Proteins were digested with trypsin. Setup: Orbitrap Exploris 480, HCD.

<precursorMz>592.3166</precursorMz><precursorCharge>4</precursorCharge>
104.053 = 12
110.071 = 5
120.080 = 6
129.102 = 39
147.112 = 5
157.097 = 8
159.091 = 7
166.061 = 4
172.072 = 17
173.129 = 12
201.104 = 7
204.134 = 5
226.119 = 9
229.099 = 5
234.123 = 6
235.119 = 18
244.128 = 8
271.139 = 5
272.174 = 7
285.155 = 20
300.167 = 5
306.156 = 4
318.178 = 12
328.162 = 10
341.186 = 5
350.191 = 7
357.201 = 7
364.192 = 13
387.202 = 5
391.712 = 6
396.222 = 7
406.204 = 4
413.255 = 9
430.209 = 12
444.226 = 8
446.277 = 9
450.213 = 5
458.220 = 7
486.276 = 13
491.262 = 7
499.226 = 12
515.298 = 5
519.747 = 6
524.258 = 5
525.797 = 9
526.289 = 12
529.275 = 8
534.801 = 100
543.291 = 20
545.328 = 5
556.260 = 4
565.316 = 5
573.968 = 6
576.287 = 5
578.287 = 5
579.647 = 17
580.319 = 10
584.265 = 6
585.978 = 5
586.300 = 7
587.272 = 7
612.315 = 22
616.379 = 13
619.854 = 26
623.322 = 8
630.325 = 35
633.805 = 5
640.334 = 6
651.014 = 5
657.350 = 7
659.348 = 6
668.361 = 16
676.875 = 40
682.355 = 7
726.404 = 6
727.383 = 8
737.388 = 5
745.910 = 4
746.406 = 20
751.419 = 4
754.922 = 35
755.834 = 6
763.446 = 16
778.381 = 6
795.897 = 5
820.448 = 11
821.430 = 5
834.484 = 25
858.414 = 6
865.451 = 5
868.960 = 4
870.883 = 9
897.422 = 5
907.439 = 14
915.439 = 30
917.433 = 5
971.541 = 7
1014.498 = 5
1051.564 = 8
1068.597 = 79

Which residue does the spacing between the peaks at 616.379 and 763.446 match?
The distance between the peaks is 147.067, which fits the residue mass of phenylalanine (F), 147.068.

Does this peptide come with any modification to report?
None.

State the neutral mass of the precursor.
The value is 2365.237 Da, the product of (m/z − 1.00728) and 4.

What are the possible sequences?
DKWLSPMGVNGIPHAFAVKNGK - very high

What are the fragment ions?
- 104.053: immonium M
- 110.071: immonium H
- 120.080: immonium F
- 129.102: y_1-H2O
- 147.112: y_1
- 157.097: internal-GV
- 159.091: immonium W
- 172.072: internal-NG
- 201.104: internal-PM-CO
- 204.134: y_2
- 226.119: b_2-H2O
- 229.099: internal-PM
- 235.119: internal-PH
- 244.128: b_2
- 271.139: internal-GVN
- 285.155: internal-NGI
- 300.167: y_3-H2O
- 306.156: internal-PHA
- 318.178: y_3
- 328.162: internal-GVNG
- 364.192: b_6²⁺
- 387.202: internal-WLS
- 430.209: b_3
- 446.277: y_4
- 458.220: b_8²⁺
- 486.276: y_9²⁺
- 515.298: a_4
- 524.258: internal-PHAFA
- 526.289: y_10-NH3²⁺
- 534.801: y_10²⁺
- 543.291: b_4
- 556.260: b_10-NH3²⁺
- 579.647: y_17³⁺
- 612.315: b_5-H2O
- 616.379: y_6
- 619.854: y_12²⁺
- 630.325: b_5
- 668.361: y_13-NH3²⁺
- 676.875: y_13²⁺
- 726.404: y_14²⁺
- 727.383: b_6
- 754.922: y_15²⁺
- 763.446: y_7
- 820.448: y_16²⁺
- 834.484: y_8
- 858.414: b_7
- 868.960: y_17²⁺
- 897.422: b_8-H2O
- 915.439: b_8
- 971.541: y_9
- 1014.498: b_9
- 1051.564: y_10-NH3
- 1068.597: y_10

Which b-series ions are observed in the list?
b2, b3, b4, b5, b6, b7, b8 and b9.

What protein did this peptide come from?
Redoxin domain protein (Amuc_0260, B2UMF4), residues 143 to 164.

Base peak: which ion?
Assignment for m/z 534.801: y_10²⁺, i.e. the last 10 residues (PHAFAVKNGK), charge 2+.